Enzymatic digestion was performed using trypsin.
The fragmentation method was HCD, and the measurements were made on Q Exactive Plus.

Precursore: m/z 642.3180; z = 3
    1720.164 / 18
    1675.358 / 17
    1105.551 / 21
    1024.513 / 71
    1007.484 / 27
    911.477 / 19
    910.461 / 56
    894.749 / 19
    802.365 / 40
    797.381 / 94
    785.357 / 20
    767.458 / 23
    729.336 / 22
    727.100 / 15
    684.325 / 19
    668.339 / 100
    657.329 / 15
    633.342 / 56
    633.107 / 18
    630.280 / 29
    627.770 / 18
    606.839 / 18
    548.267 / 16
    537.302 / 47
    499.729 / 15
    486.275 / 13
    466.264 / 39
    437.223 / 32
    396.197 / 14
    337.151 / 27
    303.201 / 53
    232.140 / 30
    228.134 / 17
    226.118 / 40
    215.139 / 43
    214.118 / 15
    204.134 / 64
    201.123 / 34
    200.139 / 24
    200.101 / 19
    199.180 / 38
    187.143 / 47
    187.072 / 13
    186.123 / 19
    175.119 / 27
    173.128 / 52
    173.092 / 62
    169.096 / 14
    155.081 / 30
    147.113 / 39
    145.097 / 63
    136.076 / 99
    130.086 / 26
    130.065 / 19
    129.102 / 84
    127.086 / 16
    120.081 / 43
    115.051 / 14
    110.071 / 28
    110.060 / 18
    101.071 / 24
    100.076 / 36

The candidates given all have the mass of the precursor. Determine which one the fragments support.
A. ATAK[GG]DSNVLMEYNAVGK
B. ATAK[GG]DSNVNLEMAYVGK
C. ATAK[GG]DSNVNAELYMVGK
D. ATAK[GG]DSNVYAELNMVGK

Selected: B, ATAK[GG]DSNVNLEMAYVGK.

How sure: 99%
Peak labels: 129.102 y1-H2O, 130.086 y1-NH3, 136.076 Imm-Y, 145.097 a2, 147.113 y1, 155.081 b2-H2O, 173.092 b2, 186.123 y2-H2O, 200.139 internal NL-CO, 204.134 y2, 214.118 internal NV, 226.118 b3-H2O, 228.134 internal NL, 303.201 y3, 466.264 y4, 499.729 b9-NH3++, 537.302 y5, 668.339 y6, 797.381 y7, 802.365 b7, 910.461 y8, 1007.484 y9-NH3, 1024.513 y9, 1105.551 y10-H2O